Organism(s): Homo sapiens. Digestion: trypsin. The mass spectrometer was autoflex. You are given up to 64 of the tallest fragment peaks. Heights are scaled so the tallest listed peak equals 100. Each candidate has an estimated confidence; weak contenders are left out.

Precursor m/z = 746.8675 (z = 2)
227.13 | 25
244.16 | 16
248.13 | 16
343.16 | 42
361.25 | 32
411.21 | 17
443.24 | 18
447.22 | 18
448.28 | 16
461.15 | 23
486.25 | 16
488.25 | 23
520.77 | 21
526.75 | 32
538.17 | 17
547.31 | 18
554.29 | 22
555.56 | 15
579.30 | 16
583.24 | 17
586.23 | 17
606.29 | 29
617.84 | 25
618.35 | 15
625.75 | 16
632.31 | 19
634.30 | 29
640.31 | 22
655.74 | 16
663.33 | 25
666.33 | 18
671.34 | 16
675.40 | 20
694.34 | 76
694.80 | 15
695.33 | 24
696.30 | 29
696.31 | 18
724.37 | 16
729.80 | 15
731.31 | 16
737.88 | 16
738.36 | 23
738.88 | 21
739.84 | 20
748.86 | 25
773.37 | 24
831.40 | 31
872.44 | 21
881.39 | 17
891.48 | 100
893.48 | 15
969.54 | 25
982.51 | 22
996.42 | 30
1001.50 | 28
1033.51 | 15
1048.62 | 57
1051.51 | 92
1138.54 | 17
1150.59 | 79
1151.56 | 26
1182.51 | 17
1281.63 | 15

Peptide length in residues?
13 amino acid residues.

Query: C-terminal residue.
That is lysine (K).

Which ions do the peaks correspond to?
361.25: y3 +TLK
448.28: y4 +S
675.40: y6 +NI
891.48: y8 +SE
1051.51: y9 +C[Carbamidomethyl]
1150.59: y10 +V
640.31: y11^2+ +E
343.16: b3 +NVE
1033.51: y9-18
738.36: p-17^2+

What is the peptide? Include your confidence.
NVEVC[Carbamidomethyl]SENISTLK
Match probability: 0.99

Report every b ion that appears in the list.
b3.

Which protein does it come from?
Conserved oligomeric Golgi complex subunit 4 (COG4, Q9H9E3), residues 550 to 562.

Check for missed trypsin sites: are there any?
No, none.